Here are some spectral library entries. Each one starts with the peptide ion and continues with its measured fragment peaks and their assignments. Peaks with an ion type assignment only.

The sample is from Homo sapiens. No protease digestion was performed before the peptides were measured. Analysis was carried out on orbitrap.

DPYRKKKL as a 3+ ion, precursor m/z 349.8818
132.1024 0.07 <y1>
136.0760 0.06 <imm. Y>
185.0927 0.09 <a2>
260.1975 0.06 <y2>
409.7674 0.07 <y6-NH3++>
448.2676 0.05 <internal-YRK>
545.3216 0.05 <internal-PYRK>
576.3632 0.20 <internal-YRKK>
672.4908 0.07 <y5>
673.4171 0.30 <internal-PYRKK>
801.5107 0.41 <internal-PYRKKK>
835.5531 0.69 <y6>
899.5135 0.05 <b7-NH3>
915.5808 0.08 <y7-NH3>
932.6061 1.00 <y7>
Posterior probability: 0.98

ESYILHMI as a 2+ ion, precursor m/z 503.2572
132.1022 0.05 <y1>
136.0760 1.00 <imm. Y>
189.0873 0.10 <a2>
199.0717 0.08 <b2-H2O>
263.1429 0.06 <y2>
364.2349 0.26 <internal-ILH>
382.1915 0.20 <y3-H2O>
400.2021 0.35 <y3>
495.2753 0.07 <y4-H2O>
513.2861 0.15 <y4>
527.2975 0.06 <internal-YILH>
626.3715 0.09 <y5>
Posterior probability: 0.99

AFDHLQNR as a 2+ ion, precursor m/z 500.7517
120.0812 0.75 <imm. F>
175.1195 0.27 <y1>
191.1185 0.41 <a2>
225.0990 0.13 <internal-DH-CO>
253.0937 0.22 <internal-DH>
272.1364 0.10 <y2-NH3>
289.1627 0.09 <y2>
366.1779 0.08 <internal-DHL>
400.1953 0.08 <y3-NH3>
417.2214 0.37 <y3>
471.1992 0.08 <b4>
530.3061 0.74 <y4>
650.3401 0.11 <y5-NH3>
667.3651 1.00 <y5>
782.3932 0.67 <y6>
929.4601 0.14 <y7>
Posterior probability: 0.99

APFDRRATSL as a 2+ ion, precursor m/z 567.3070
120.0811 0.02 <imm. F>
132.1024 0.02 <y1>
141.1026 0.06 <a2>
169.0976 0.04 <b2>
219.1345 0.04 <y2>
363.6884 0.02 <b6-NH3++>
431.1929 0.03 <b4>
547.3218 0.02 <y5>
558.3038 0.04 <parent-H2O++>
686.3967 0.04 <y6-NH3>
703.4254 0.21 <y6>
743.3962 0.04 <b6>
801.4238 0.06 <y7-NH3>
948.4926 0.15 <y8-NH3>
1045.5460 0.19 <y9-NH3>
1062.5717 0.07 <y9>
1133.6082 1.00 <parent>
Posterior probability: 0.99